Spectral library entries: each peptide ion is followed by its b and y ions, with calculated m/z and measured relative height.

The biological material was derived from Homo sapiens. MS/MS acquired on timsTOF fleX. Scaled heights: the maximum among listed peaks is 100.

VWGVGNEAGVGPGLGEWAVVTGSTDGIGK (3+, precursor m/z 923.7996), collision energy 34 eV
343.176 | 46 b3
467.746 | 100 y10^2
489.267 | 41 y5
499.266 | 13 b5
517.280 | 48 y11^2
590.314 | 27 y6
613.309 | 41 b6
645.838 | 36 y13^2
677.346 | 32 y7
734.368 | 55 y8
742.352 | 50 b7
813.389 | 15 b8
835.416 | 96 y9
870.410 | 51 b9
872.449 | 55 y18^2
900.960 | 46 y19^2
934.484 | 48 y10
950.494 | 25 y20^2
969.479 | 44 b10
1014.523 | 49 y22^2
1026.500 | 28 b11
1033.552 | 39 y11
1104.589 | 31 y12
1180.575 | 27 b13
1293.659 | 14 b14
1479.723 | 22 b16

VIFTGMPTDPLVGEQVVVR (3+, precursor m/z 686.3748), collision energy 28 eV
300.695 | 28 y5^2
373.256 | 55 y3
548.330 | 100 y10^2
649.338 | 60 b6
704.893 | 67 y13^2
729.425 | 55 y6
786.447 | 42 y7
885.515 | 42 y8
962.465 | 27 b9
1059.518 | 22 b10
1172.602 | 53 b11

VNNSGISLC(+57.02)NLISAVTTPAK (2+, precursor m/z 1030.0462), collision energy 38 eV
517.298 | 81 y5
585.299 | 94 b6
774.436 | 92 y8
1274.677 | 66 y12
1285.657 | 100 b12

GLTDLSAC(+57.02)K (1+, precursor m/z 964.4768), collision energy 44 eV
307.143 | 33 y2
465.213 | 37 y4
578.297 | 41 y5
587.304 | 100 b6
693.324 | 57 y6
794.371 | 50 y7
818.371 | 40 b8

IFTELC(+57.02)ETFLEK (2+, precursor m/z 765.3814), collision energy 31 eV
261.160 | 70 b2
276.155 | 51 y2
362.207 | 83 b3
491.250 | 9 b4
604.334 | 8 b5
637.356 | 30 y5
764.365 | 22 b6
766.398 | 70 y6
893.407 | 9 b7
926.429 | 100 y7
994.455 | 16 b8
1039.513 | 49 y8
1168.555 | 32 y9
1254.608 | 43 b10
1269.603 | 56 y10
1416.672 | 26 y11

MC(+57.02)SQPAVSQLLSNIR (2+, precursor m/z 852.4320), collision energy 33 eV
292.078 | 72 b2
379.110 | 84 b3
402.246 | 100 y3
489.278 | 42 y4
507.169 | 88 b4
602.362 | 29 y5
675.259 | 29 b6
715.446 | 59 y6
774.327 | 74 b7
843.505 | 50 y7
861.359 | 17 b8
930.537 | 52 y8
989.418 | 11 b9
1029.605 | 33 y9
1197.695 | 39 y11
1215.586 | 46 b11
1325.754 | 24 y12
1412.786 | 23 y13

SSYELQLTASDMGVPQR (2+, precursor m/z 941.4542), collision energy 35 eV
400.230 | 50 y3
580.261 | 82 b5
708.320 | 71 b6
802.388 | 57 y7
821.404 | 57 b7
922.452 | 89 b8
960.457 | 86 y9
1061.504 | 29 y10
1195.548 | 100 b11
1482.678 | 16 b14

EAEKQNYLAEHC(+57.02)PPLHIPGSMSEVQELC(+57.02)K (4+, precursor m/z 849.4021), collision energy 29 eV
307.143 | 86 y2
586.283 | 26 b5
634.286 | 100 y11^2
657.310 | 46 b11^2
682.813 | 83 y12^2
737.325 | 89 b12^2
739.355 | 59 y13^2
905.440 | 68 y7
976.473 | 76 b8
992.472 | 49 y8
1015.991 | 85 b17^2
1174.545 | 60 y20^2
1202.065 | 65 b21^2

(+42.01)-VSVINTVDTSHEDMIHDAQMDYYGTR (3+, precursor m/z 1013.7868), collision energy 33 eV
328.187 | 60 b3
333.188 | 54 y3
441.271 | 15 b4
656.361 | 40 b6
659.315 | 49 y5
678.786 | 59 y11^2
755.430 | 75 b7
774.342 | 62 y6
800.848 | 36 y13^2
905.382 | 51 y7
922.883 | 46 y15^2
1033.441 | 52 y8
1067.989 | 32 b19^2
1104.478 | 35 y9
1142.965 | 72 y19^2
1192.500 | 33 y20^2
1219.505 | 100 y10
1243.023 | 47 y21^2
1300.045 | 49 y22^2
1356.564 | 57 y11
1356.587 | 52 y23^2

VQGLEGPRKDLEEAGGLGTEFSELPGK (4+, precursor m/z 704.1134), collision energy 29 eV
301.187 | 30 y3
389.211 | 56 y7^2
414.271 | 22 y4
504.256 | 50 y9^2
527.282 | 38 b5
532.767 | 34 y10^2
543.314 | 17 y5
584.304 | 25 b6
630.346 | 43 y6
661.857 | 27 b12^2
726.378 | 42 b13^2
761.897 | 39 b14^2
777.414 | 100 y7
818.918 | 36 b16^2
875.460 | 22 b17^2
903.971 | 25 b18^2
906.457 | 55 y8
954.495 | 45 b19^2
965.553 | 21 b9
1007.504 | 18 y9
1019.016 | 56 b20^2
1064.526 | 27 y10
1092.550 | 59 b21^2
1200.588 | 29 b23^2

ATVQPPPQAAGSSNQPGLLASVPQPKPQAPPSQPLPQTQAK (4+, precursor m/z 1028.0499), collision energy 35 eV
400.219 | 53 b4
646.354 | 67 y12^2
1019.558 | 97 y19^2
1112.608 | 100 y21^2
1148.126 | 58 y22^2